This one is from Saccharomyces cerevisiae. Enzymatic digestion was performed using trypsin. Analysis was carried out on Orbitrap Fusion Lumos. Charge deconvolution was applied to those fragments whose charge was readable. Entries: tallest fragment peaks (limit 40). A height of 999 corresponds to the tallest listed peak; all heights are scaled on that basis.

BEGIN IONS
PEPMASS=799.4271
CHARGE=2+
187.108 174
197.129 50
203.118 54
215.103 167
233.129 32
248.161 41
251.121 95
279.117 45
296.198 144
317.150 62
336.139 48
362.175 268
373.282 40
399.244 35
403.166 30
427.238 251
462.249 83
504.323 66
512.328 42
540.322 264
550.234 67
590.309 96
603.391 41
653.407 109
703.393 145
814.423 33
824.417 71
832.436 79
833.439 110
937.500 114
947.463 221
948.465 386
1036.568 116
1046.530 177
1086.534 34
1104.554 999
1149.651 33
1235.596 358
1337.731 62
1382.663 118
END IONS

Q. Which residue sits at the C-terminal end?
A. K, that is, lysine.

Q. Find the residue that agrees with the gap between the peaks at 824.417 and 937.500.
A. For a gap of 113.083, the match is leucine or isoleucine (L/I), with residue mass 113.084.

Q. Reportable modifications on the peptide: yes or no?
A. Negative.

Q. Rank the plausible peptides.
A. YPTSLVLSNFIDTK
ID confidence: 0.99

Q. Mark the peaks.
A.
248.161: y2
824.417: y7
937.500: y8
1036.568: y9
1149.651: y10
1337.731: y12
362.175: b3
233.129: a2

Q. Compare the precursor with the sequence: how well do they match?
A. Computed m/z 799.4272, giving -0.2 ppm error.

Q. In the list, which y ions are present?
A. y2, y7, y8, y9, y10 and y12.

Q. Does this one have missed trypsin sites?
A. No site was missed.